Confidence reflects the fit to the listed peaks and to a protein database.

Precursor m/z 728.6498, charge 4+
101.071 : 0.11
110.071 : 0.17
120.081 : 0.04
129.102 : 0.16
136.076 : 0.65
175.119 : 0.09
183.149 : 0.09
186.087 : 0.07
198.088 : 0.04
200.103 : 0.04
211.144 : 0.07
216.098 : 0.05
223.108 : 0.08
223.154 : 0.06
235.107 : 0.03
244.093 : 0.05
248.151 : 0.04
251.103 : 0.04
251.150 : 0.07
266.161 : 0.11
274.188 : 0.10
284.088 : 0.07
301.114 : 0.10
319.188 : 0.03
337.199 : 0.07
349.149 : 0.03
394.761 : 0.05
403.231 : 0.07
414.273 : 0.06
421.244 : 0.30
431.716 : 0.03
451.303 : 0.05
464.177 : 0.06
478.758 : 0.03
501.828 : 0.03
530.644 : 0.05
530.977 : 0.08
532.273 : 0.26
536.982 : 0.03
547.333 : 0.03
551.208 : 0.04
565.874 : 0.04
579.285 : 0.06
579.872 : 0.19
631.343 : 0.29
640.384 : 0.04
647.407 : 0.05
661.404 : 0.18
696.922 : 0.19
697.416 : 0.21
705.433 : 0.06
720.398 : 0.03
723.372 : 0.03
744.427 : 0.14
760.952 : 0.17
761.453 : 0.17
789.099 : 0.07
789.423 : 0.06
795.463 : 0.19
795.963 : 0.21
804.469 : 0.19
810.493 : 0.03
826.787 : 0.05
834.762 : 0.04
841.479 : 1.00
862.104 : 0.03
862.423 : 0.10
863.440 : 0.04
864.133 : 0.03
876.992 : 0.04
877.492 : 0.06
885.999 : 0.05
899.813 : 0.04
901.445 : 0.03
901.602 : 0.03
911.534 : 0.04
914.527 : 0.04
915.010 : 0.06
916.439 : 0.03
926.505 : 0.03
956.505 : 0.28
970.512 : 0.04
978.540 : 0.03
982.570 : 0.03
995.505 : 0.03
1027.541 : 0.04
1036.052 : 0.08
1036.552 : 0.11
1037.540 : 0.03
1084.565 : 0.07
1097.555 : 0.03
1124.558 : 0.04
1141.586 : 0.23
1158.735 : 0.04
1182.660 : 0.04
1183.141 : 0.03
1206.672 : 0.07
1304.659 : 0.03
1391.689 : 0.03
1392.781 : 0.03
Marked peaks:
- y1, 175.12
- y2, 274.19
- y3, 403.23
- y4, 532.27
- y5, 631.34
- y6, 744.43
- y7, 841.48
- y7²⁺, 421.24
- y8, 956.51
- y8²⁺, 478.76
- y9, 1084.57
- y10, 1141.59
- y11, 1304.66
- y12, 1391.69
- y22³⁺, 826.79
- b2, 266.16
- b3, 337.20
- b5, 547.33
- b7²⁺, 394.76
- b8, 901.60
- b8²⁺, 451.30
- b9²⁺, 501.83
- b11, 1158.74
- b11²⁺, 579.87
- b12²⁺, 661.40
- b13²⁺, 696.92
- b14²⁺, 760.95
- b15²⁺, 804.47
- b16²⁺, 886.00
- b18²⁺, 978.54
- b19²⁺, 1036.05
- y10-NH3, 1124.56
- b2-H2O, 248.15
- b3-H2O, 319.19
- b15-H2O²⁺, 795.46
- b15-NH3²⁺, 795.96
- b16-H2O²⁺, 876.99
- b16-NH3²⁺, 877.49
- b19-NH3²⁺, 1027.54
- int PI-CO, 183.15
- int GQ, 186.09
- int QS-H2O, 198.09
- int AQ, 200.10
- int PI, 211.14
- int QS, 216.10
- int SY-CO, 223.11
- int YA, 235.11
- int QD, 244.09
- int SY, 251.10
- int GQD, 301.11
- int YGQ, 349.15
- int YGQD, 464.18
- imm. Q, 101.07
- imm. H, 110.07
- imm. Y, 136.08
- b14²⁺ 13C, 761.45
- b19²⁺ 13C, 1036.55
Call: HKAPIKLITGVYAQSYGQDPLVEEVR
Chance of being right: 99%
Formula: C132H211N35O39 | Precursor mass error: +3.3 ppm | Share of listed intensity explained: 77% | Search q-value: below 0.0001 | Species: Akkermansia muciniphila

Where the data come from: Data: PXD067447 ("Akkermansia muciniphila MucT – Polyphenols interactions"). Species: Akkermansia muciniphila ATCC BAA-835. Sample conditions: strain: MucT (ATCC BAA-835); material: cells; medium: basal medium; treatment: vehicle control; time: 21 h. Digest: trypsin. Run on Orbitrap Exploris 480, fragmented with HCD.